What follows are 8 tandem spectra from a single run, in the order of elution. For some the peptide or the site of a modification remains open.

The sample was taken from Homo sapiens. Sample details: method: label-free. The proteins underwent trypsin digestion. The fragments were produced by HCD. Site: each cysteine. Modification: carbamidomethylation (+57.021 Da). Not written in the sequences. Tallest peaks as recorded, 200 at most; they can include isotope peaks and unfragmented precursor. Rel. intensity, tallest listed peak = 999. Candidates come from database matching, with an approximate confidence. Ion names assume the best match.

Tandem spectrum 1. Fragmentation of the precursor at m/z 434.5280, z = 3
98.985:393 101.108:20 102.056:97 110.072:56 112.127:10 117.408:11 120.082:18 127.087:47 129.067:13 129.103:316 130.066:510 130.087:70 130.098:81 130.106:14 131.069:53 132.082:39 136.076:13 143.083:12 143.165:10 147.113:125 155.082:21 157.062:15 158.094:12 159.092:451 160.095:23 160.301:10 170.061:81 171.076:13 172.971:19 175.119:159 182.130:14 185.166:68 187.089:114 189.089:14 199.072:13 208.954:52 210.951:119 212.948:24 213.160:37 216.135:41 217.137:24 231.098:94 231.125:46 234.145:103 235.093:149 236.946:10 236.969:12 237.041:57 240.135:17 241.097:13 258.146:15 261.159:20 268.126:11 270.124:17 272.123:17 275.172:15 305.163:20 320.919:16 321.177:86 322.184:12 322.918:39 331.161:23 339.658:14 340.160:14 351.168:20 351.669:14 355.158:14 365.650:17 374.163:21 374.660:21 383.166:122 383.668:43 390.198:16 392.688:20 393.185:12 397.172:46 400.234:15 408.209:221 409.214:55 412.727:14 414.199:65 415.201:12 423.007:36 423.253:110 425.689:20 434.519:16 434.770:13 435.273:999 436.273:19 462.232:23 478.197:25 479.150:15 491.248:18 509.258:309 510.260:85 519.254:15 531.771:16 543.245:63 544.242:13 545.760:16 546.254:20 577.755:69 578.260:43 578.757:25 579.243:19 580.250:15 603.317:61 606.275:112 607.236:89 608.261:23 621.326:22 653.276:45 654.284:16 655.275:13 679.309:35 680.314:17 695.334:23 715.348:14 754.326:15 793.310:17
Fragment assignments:
| m/z | ion |
|---|---|
| 159.09 | immonium W |
| 129.10 | y1-18 |
| 509.26 | y5 |
| 408.21 | y4 |
| 147.11 | y1 |
| 234.15 | y2 |
| 102.06 | immonium E |
| 607.24 | b5 |
| 321.18 | y3 |
| 510.26 | y5 isotope |
| 130.09 | y1-17 |
| 414.20 | b4-64 |
| 543.25 | b5-64 |
| 409.21 | y4 isotope |
| 216.14 | b2 |
| 478.20 | b4 |
| 160.10 | immonium W isotope |
| 695.33 | y6 |
| 331.16 | b3 |
| 101.11 | a1 |
| 579.24 | a5 |
| 491.25 | y5-18 |
| 793.31 | b6 |
| 390.20 | y4-18 |
| 580.25 | a5 isotope |
| 339.66 | y6-17^2 |
| 415.20 | b4-64 isotope |
| 322.18 | y3 isotope |
Ranking:
#1 KSDM[Oxidation]EWTSSSK - very strong, 99%
Monoisotopic mass: 1300.5605 Da; Bond coverage: 9 of 10; Neutral mass: 1300.562 Da

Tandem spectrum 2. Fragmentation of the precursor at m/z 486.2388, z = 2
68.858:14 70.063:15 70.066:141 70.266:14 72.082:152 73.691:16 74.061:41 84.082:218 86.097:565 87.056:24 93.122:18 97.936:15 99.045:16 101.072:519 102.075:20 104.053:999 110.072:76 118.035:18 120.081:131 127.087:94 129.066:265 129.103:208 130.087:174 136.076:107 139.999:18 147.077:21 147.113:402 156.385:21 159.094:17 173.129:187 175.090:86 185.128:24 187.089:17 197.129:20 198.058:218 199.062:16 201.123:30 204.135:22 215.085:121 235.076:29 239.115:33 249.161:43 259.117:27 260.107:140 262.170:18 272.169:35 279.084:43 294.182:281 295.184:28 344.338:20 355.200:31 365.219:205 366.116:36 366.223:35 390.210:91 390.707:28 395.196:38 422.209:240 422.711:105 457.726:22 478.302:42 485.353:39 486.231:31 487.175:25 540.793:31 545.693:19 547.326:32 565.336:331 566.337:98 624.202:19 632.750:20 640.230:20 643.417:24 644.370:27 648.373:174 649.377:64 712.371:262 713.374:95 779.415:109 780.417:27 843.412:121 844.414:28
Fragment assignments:
| m/z | ion |
|---|---|
| 104.05 | immonium M |
| 86.10 | immonium L/I |
| 101.07 | a2 |
| 147.11 | y1 |
| 565.34 | y5 |
| 294.18 | y2 |
| 129.07 | b2 |
| 712.37 | y6 |
| 422.21 | y7^2 |
| 84.08 | immonium K-17 |
| 129.10 | y1-18 |
| 365.22 | y3 |
| 173.13 | internal SI-28 |
| 648.37 | y6-64 |
| 130.09 | y1-17 |
| 260.11 | b3 |
| 120.08 | immonium F |
| 843.41 | y7 |
| 779.42 | y7-64 |
| 422.71 | y7^2 isotope |
| 566.34 | y5 isotope |
| 713.37 | y6 isotope |
| 390.21 | y7-64^2 |
| 649.38 | y6-64 isotope |
| 279.08 | internal MM[Oxidation] |
| 478.30 | y4 |
| 366.12 | internal MM[Oxidation]S |
| 366.22 | y3 isotope |
| 547.33 | y5-18 |
| 201.12 | internal SI |
| 235.08 | internal M[Oxidation]S |
| 844.41 | y7 isotope |
| 295.18 | y2 isotope |
| 780.42 | y7-64 isotope |
| 185.13 | internal IA |
| 457.73 | y8^2 |
| 102.08 | a2 isotope |
Ranking:
#1 GAMM[Oxidation]SIAFK - very strong, 99%
Monoisotopic mass: 970.4616 Da; Bond coverage: 8 of 8; Neutral mass: 970.463 Da

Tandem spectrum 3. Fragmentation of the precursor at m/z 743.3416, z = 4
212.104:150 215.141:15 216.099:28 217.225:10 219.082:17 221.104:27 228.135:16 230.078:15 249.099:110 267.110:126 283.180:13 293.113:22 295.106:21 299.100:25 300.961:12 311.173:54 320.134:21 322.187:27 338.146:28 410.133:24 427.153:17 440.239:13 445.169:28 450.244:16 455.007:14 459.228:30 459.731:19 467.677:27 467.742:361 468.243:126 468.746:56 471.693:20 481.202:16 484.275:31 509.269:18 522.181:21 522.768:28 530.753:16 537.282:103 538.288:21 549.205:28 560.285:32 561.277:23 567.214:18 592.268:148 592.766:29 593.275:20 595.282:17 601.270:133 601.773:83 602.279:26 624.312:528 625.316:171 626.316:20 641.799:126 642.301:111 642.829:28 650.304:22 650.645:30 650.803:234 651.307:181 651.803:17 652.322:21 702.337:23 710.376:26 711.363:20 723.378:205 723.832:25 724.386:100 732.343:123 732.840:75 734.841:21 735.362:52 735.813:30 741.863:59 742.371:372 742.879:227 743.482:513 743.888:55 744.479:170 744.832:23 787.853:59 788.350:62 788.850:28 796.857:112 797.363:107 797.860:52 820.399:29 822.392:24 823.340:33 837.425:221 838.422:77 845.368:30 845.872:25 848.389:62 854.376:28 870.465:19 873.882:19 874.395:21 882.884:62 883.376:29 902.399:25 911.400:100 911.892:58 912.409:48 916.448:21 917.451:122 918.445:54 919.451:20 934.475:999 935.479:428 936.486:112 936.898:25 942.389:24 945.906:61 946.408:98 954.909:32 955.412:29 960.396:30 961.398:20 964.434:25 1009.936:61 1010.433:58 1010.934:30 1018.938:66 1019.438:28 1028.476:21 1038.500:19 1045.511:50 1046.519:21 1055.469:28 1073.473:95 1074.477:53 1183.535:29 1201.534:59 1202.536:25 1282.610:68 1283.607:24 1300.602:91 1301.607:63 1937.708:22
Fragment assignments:
| m/z | ion |
|---|---|
| 934.48 | y8 |
| 624.31 | y5 |
| 935.48 | y8 isotope |
| 467.74 | y8^2 |
| 650.80 | b11^2 |
| 837.43 | y7 |
| 723.38 | y6 |
| 651.31 | b11^2 isotope |
| 625.32 | y5 isotope |
| 212.10 | internal PN |
| 592.27 | b10-18^2 |
| 601.27 | b10^2 |
| 267.11 | b2 |
| 468.24 | y8^2 isotope |
| 641.80 | b11-18^2 |
| 732.34 | b12^2 |
| 917.45 | y8-17 |
| 796.86 | b13^2 |
| 936.49 | y8 2nd isotope |
| 642.30 | b11-18^2 isotope |
| 249.10 | b2-18 |
| 797.36 | b13^2 isotope |
| 537.28 | y4 |
| 724.39 | y6 isotope |
| 911.40 | b16^2 |
| 946.41 | b17-17^2 |
| 1073.47 | b9 |
| 1300.60 | b11 |
| 601.77 | b10^2 isotope |
| 838.42 | y7 isotope |
| 732.84 | b12^2 isotope |
| 1282.61 | b11-18 |
| 1018.94 | b18^2 |
| 1301.61 | b11 isotope |
| 882.88 | b15^2 |
| 788.35 | b13-18^2 isotope |
| 1009.94 | b18-18^2 |
| 945.91 | b17-18^2 |
| 787.85 | b13-18^2 |
| 1201.53 | b10 |
| 1010.43 | b18-18^2 isotope |
| 468.75 | y8^2 2nd isotope |
| 311.17 | internal PNV |
| 1074.48 | b9 isotope |
| 797.86 | b13^2 2nd isotope |
| 1045.51 | y9-17 |
| 823.34 | b7 |
| 954.91 | b17^2 |
| 845.37 | b14-18^2 |
| 1010.93 | b18-18^2 2nd isotope |
| 960.40 | b8 |
| 459.23 | y8-17^2 |
| 1183.54 | b10-18 |
| 592.77 | b10-18^2 isotope |
| 955.41 | b17^2 isotope |
| 820.40 | y7-17 |
| 788.85 | b13-18^2 2nd isotope |
| 1019.44 | b18^2 isotope |
| 216.10 | internal SQ |
| 854.38 | b14^2 |
| 549.21 | b5-18 |
| 522.77 | y9-18^2 |
| 338.15 | b3 |
| 1055.47 | b9-18 |
| 322.19 | y2 |
| 602.28 | b10^2 2nd isotope |
| 1202.54 | b10 isotope |
| 723.83 | b12-17^2 |
| 902.40 | b16-18^2 |
| 845.87 | b14-18^2 isotope |
| 1283.61 | b11-18 isotope |
| 942.39 | b8-18 |
| 293.11 | internal YE |
| 320.13 | b3-18 |
| 1046.52 | y9-17 isotope |
| 538.29 | y4 isotope |
| 471.69 | b8-18^2 |
| 626.32 | y5 2nd isotope |
| 961.40 | b8 isotope |
| 459.73 | y8-17^2 isotope |
| 873.88 | b15-18^2 |
| 567.21 | b5 |
| 595.28 | y11-17^2 |
| 651.80 | b11^2 2nd isotope |
| 450.24 | y3 |
| 228.14 | internal QV |
| 230.08 | internal ND |
Ranking:
#1 EHANDQQHIQVYEN[Deamidated]GGSQPNVSSQFR - very strong, 99%
Monoisotopic mass: 2969.3288 Da; Bond coverage: 21 of 25; Neutral mass: 2969.337 Da

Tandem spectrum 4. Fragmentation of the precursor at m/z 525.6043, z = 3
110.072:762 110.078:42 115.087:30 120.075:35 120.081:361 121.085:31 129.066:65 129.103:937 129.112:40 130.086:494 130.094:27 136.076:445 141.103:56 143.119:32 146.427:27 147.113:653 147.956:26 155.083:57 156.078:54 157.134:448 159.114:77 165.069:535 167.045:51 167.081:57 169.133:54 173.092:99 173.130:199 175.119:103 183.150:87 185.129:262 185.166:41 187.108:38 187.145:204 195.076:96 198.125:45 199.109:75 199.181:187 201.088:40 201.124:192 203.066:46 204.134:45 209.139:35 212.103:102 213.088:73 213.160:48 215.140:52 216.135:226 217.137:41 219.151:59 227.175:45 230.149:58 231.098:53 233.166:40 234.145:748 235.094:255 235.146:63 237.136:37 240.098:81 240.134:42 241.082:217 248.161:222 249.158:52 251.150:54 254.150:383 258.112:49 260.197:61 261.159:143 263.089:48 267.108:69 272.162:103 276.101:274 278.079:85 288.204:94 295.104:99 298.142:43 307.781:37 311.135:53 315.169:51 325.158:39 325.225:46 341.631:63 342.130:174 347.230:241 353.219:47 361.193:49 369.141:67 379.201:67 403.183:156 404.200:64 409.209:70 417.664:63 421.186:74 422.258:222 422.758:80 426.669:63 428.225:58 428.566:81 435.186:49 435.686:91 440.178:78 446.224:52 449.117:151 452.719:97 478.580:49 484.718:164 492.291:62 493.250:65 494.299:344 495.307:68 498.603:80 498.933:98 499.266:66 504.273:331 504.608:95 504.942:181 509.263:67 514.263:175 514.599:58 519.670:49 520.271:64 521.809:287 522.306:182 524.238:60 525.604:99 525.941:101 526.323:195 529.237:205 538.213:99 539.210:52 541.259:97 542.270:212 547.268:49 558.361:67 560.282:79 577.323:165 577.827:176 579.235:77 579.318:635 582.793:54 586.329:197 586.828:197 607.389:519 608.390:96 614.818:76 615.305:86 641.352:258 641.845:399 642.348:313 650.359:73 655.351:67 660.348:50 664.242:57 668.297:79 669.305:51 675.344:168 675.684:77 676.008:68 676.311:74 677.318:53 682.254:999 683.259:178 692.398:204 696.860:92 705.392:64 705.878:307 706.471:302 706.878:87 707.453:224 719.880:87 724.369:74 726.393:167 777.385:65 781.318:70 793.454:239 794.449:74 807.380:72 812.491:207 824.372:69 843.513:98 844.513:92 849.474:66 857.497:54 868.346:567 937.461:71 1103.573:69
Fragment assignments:
| m/z | ion |
|---|---|
| 129.10 | y1-18 |
| 110.07 | immonium H |
| 234.15 | y2 |
| 147.11 | y1 |
| 607.39 | y5 |
| 130.09 | y1-17 |
| 641.85 | y11-17^2 |
| 120.08 | immonium F |
| 494.30 | y4 |
| 504.27 | prec-64^3 |
| 642.35 | y11-17^2 isotope |
| 705.88 | y12-17^2 |
| 521.81 | y9^2 |
| 276.10 | b2 |
| 641.35 | y11-18^2 |
| 347.23 | y3 |
| 216.14 | y2-18 |
| 422.26 | y7^2 |
| 586.33 | y10^2 |
| 586.83 | y10^2 isotope |
| 522.31 | y9^2 isotope |
| 577.83 | y10-18^2 isotope |
| 577.32 | y10-18^2 |
| 484.72 | b8^2 |
| 212.10 | b2-64 |
| 525.94 | prec^3 isotope |
| 525.60 | prec^3 |
| 843.51 | y7 |
| 541.26 | b9^2 |
| 608.39 | y5 isotope |
| 504.61 | prec-64^3 isotope |
| 844.51 | y7 isotope |
| 422.76 | y7^2 isotope |
| 668.30 | b6-64 |
| 650.36 | y11^2 |
| 495.31 | y4 isotope |
| 426.67 | b7-17^2 |
| 235.15 | y2 isotope |
| 669.31 | b6-64 isotope |
| 435.19 | b7^2 |
| 217.14 | y2-18 isotope |
| 121.09 | immonium F isotope |
Ranking:
#1 M[Oxidation]QQEAQHVLFLSK - very strong, 99%
Monoisotopic mass: 1573.7923 Da; Bond coverage: 10 of 12; Neutral mass: 1573.791 Da

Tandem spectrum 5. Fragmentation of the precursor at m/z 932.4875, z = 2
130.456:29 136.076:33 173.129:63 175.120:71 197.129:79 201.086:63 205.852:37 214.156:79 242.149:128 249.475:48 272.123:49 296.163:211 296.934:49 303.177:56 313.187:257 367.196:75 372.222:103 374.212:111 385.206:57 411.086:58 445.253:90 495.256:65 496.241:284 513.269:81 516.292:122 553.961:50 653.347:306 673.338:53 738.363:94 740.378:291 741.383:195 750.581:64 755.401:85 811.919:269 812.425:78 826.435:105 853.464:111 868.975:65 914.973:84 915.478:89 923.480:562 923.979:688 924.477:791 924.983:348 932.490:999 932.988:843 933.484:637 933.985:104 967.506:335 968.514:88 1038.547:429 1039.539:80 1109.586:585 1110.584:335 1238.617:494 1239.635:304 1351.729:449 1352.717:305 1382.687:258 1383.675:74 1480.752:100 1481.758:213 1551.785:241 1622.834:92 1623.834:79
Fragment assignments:
| m/z | ion |
|---|---|
| 932.49 | prec^2 |
| 932.99 | prec^2 isotope |
| 924.48 | prec-18^2 2nd isotope |
| 923.98 | prec-18^2 isotope |
| 933.48 | prec^2 2nd isotope |
| 1109.59 | y11 |
| 923.48 | prec-18^2 |
| 1238.62 | y12 |
| 1351.73 | y13 |
| 1038.55 | y10 |
| 924.98 | prec-18^2 3rd isotope |
| 1110.58 | y11 isotope |
| 967.51 | y9 |
| 653.35 | y6 |
| 740.38 | y7 |
| 496.24 | b5-17 |
| 811.92 | y16^2 |
| 313.19 | b3 |
| 1551.79 | y15 |
| 296.16 | b3-17 |
| 741.38 | y7 isotope |
| 242.15 | b2 |
| 516.29 | y5 |
| 853.46 | y8 |
| 374.21 | y3 |
| 826.44 | b8 |
| 933.99 | prec^2 3rd isotope |
| 1480.75 | y14 |
| 738.36 | b7-17 |
| 1622.83 | y16 |
| 445.25 | y4 |
| 968.51 | y9 isotope |
| 755.40 | b7 |
| 513.27 | b5 |
| 214.16 | a2 |
| 1623.83 | y16 isotope |
| 812.43 | y16^2 isotope |
| 367.20 | b4-17 |
| 175.12 | y1 |
| 495.26 | b5-18 |
| 201.09 | internal AE |
| 385.21 | internal LAAE |
| 303.18 | y2 |
| 272.12 | internal AAE |
Ranking:
#1 QLAAELEAANLSHAAAQR - very strong, 99%
Monoisotopic mass: 1862.9599 Da; Bond coverage: 16 of 17; Neutral mass: 1862.960 Da

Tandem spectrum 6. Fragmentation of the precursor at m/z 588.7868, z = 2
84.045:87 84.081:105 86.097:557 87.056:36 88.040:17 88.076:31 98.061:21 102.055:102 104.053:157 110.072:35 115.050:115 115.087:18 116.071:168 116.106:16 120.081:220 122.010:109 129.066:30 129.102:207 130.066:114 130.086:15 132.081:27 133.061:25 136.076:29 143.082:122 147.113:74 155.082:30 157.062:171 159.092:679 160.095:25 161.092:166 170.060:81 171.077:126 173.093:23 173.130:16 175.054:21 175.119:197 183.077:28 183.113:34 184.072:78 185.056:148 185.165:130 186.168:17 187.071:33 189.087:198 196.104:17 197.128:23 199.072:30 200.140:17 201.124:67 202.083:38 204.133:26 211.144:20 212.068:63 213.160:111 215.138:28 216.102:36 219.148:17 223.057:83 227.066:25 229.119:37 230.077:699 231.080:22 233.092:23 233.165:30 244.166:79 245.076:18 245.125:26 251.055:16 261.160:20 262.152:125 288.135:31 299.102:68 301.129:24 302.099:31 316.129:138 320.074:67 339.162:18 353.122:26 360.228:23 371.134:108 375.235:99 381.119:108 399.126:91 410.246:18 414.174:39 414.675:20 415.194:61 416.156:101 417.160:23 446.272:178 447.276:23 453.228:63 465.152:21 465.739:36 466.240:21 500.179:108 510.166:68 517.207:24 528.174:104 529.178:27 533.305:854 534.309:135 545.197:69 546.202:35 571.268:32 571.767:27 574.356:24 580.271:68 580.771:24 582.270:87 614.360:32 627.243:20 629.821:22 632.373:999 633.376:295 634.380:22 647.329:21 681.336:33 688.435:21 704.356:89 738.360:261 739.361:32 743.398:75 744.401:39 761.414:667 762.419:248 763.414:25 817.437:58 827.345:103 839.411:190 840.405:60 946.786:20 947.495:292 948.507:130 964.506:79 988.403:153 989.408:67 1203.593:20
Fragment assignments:
| m/z | ion |
|---|---|
| 632.37 | y6 |
| 533.31 | y5 |
| 230.08 | b2 |
| 159.09 | immonium W |
| 761.41 | y7 |
| 86.10 | immonium L/I |
| 633.38 | y6 isotope |
| 947.50 | y8 |
| 762.42 | y7 isotope |
| 175.12 | y1 |
| 446.27 | y4 |
| 316.13 | internal WE |
| 534.31 | y5 isotope |
| 948.51 | y8 isotope |
| 262.15 | y2 |
| 528.17 | b4-17 |
| 102.06 | immonium E |
| 416.16 | b3 |
| 375.24 | y3 |
| 399.13 | b3-17 |
| 84.05 | immonium E-18 |
| 743.40 | y7-18 |
| 545.20 | b4 |
| 580.27 | prec-17^2 |
| 201.12 | internal LS |
| 212.07 | b2-18 |
| 415.19 | internal WEV |
| 744.40 | y7-18 isotope |
| 202.08 | a2 |
| 229.12 | internal EV |
| 465.74 | y8-17^2 |
| 87.06 | a1 |
| 546.20 | b4 isotope |
| 183.11 | internal LS-18 |
| 614.36 | y6-18 |
| 288.14 | internal WE-28 |
| 529.18 | b4-17 isotope |
| 245.13 | y2-17 |
| 160.10 | immonium W isotope |
| 580.77 | prec-17^2 isotope |
| 517.21 | a4 |
| 447.28 | y4 isotope |
| 417.16 | b3 isotope |
| 231.08 | b2 isotope |
| 634.38 | y6 2nd isotope |
| 466.24 | y8-17^2 isotope |
| 627.24 | b5-17 |
| 173.13 | internal LS-28 |
Ranking:
#1 NN[Deamidated]WEVSALSR - moderate, 80%
#2 N[Deamidated]NWEVSALSR - very weak, 20%
The fragments leave the site open.
Neutral mass: 1175.559 Da

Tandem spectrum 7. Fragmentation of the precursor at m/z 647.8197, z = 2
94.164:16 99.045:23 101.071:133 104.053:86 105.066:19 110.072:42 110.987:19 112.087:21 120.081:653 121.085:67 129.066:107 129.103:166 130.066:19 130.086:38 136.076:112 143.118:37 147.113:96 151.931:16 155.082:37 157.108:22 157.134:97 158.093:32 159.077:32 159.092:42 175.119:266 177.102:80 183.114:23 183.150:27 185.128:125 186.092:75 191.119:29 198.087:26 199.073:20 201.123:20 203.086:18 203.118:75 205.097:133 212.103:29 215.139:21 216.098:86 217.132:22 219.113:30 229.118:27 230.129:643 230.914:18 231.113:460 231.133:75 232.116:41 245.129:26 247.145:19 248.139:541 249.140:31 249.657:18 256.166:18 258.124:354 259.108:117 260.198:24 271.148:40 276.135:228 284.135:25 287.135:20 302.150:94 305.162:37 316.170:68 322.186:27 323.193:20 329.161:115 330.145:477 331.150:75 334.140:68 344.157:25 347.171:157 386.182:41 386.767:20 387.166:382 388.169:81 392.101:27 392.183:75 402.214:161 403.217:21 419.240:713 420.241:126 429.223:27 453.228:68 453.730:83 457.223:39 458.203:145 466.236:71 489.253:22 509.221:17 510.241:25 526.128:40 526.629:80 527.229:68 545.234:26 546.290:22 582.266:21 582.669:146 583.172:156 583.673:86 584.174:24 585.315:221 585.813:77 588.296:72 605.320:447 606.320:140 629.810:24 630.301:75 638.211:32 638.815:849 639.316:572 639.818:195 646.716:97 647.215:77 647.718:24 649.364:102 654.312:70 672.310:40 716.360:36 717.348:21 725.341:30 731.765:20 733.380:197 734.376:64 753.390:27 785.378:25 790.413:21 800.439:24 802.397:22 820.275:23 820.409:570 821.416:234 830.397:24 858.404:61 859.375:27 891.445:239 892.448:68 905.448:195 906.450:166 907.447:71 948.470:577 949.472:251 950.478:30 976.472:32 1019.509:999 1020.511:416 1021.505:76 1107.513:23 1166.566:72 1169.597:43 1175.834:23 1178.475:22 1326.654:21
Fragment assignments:
| m/z | ion |
|---|---|
| 1019.51 | y9 |
| 638.82 | prec-18^2 |
| 419.24 | y3 |
| 120.08 | immonium F |
| 948.47 | y8 |
| 639.32 | prec-18^2 isotope |
| 820.41 | y6 |
| 248.14 | a2 |
| 330.15 | b3-17 |
| 605.32 | y4 |
| 1020.51 | y9 isotope |
| 387.17 | b4-17 |
| 258.12 | b2-18 |
| 175.12 | y1 |
| 949.47 | y8 isotope |
| 891.45 | y7 |
| 821.42 | y6 isotope |
| 276.14 | b2 |
| 733.38 | y5 |
| 639.82 | prec-18^2 2nd isotope |
| 402.21 | y3-17 |
| 347.17 | b3 |
| 458.20 | b5-17 |
| 606.32 | y4 isotope |
| 101.07 | a1 |
| 420.24 | y3 isotope |
| 259.11 | b2-17 |
| 329.16 | b3-18 |
| 129.07 | internal AG |
| 216.10 | internal SQ |
| 388.17 | b4-17 isotope |
| 331.15 | b3-17 isotope |
| 1166.57 | y10 |
| 588.30 | y4-17 |
| 892.45 | y7 isotope |
| 121.09 | immonium F isotope |
| 159.09 | immonium W |
| 386.18 | b4-18 |
| 672.31 | b7-18 |
| 457.22 | b5-18 |
| 305.16 | y2-17 |
| 716.36 | y5-17 |
| 158.09 | y1-17 |
| 159.08 | internal AS |
| 950.48 | y8 2nd isotope |
| 219.11 | internal FA |
| 191.12 | internal FA-28 |
| 322.19 | y2 |
| 859.38 | b8-17 |
| 245.13 | internal PF |
| 545.23 | b6-17 |
| 198.09 | internal SQ-18 |
| 344.16 | internal GASQ |
| 157.11 | y1-18 |
| 802.40 | y6-18 |
| 217.13 | internal PF-28 |
| 112.09 | immonium R-17 |
| 403.22 | y3-17 isotope |
| 287.14 | internal ASQ |
Ranking:
#1 QFAGASQWPFR - very strong, 99%
Monoisotopic mass: 1293.6255 Da; Bond coverage: 10 of 10; Neutral mass: 1293.625 Da

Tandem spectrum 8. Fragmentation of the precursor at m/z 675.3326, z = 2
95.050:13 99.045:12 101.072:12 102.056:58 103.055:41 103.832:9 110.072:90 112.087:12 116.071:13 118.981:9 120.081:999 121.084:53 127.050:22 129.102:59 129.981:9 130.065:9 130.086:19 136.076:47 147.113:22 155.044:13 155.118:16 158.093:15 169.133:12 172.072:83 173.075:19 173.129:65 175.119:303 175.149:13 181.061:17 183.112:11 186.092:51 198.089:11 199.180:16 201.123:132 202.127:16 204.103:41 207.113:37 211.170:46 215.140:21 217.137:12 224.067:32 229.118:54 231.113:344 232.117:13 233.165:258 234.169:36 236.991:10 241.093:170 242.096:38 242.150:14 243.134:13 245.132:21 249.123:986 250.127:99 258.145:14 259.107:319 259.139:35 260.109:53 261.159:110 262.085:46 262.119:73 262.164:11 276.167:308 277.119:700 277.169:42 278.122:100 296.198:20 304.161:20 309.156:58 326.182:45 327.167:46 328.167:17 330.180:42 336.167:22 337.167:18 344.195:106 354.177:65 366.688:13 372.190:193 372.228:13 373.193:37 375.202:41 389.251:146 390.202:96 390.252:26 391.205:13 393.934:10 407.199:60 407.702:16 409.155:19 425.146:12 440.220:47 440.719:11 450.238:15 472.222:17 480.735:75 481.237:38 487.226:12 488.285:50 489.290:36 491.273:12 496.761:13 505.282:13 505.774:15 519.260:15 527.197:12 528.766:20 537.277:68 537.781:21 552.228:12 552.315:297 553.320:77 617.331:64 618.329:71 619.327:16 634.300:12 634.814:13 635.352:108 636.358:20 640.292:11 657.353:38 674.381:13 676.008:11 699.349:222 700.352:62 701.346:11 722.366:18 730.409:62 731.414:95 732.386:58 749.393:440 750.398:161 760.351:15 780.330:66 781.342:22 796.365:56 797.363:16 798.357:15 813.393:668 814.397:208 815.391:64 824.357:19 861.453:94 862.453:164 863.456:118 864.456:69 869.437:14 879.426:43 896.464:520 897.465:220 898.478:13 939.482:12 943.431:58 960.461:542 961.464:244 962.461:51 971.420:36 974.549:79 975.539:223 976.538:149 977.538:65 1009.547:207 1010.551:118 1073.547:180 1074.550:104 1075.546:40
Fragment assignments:
| m/z | ion |
|---|---|
| 120.08 | immonium F |
| 249.12 | a2 |
| 277.12 | b2 |
| 813.39 | y6 |
| 960.46 | y7 |
| 896.46 | y7-64 |
| 749.39 | y6-64 |
| 259.11 | b2-18 |
| 276.17 | y2 |
| 175.12 | y1 |
| 552.32 | y4 |
| 233.17 | internal FL-28 |
| 961.46 | y7 isotope |
| 699.35 | y5 |
| 897.47 | y7-64 isotope |
| 814.40 | y6 isotope |
| 1009.55 | y8-64 |
| 372.19 | b3-18 |
| 1073.55 | y8 |
| 750.40 | y6-64 isotope |
| 389.25 | y3 |
| 1010.55 | y8-64 isotope |
| 261.16 | internal FL |
| 635.35 | y5-64 |
| 1074.55 | y8 isotope |
| 278.12 | b2 isotope |
| 250.13 | a2 isotope |
| 390.20 | b3 |
| 553.32 | y4 isotope |
| 480.74 | y7^2 |
| 262.12 | internal FN |
| 537.28 | b4 |
| 700.35 | y5 isotope |
| 407.20 | y6^2 |
| 943.43 | y7-17 |
| 102.06 | a1 |
| 796.37 | y6-17 |
| 121.08 | immonium F isotope |
| 260.11 | b2-18 isotope |
| 962.46 | y7 2nd isotope |
| 136.08 | immonium Y |
| 262.09 | internal NM[Oxidation] |
| 277.17 | y2 isotope |
| 375.20 | y6-64^2 |
| 1075.55 | y8 2nd isotope |
| 481.24 | y7^2 isotope |
| 373.19 | b3-18 isotope |
| 234.17 | internal FL-28 isotope |
| 259.14 | y2-17 |
| 390.25 | y3 isotope |
| 215.14 | internal LT |
| 528.77 | y8-17^2 |
| 636.36 | y5-64 isotope |
| 409.16 | internal FNM[Oxidation] |
| 472.22 | y7-17^2 |
| 797.36 | y6-17 isotope |
| 407.70 | y6^2 isotope |
| 519.26 | b4-18 |
| 158.09 | y1-17 |
| 372.23 | y3-17 |
| 391.21 | b3 isotope |
| 425.15 | internal NM[Oxidation]Y |
| 112.09 | immonium R-17 |
| 262.16 | internal FL isotope |
Ranking:
#1 EFLFNM[Oxidation]YLTR - very strong, 99%
Monoisotopic mass: 1348.6486 Da; Bond coverage: 8 of 9; Neutral mass: 1348.651 Da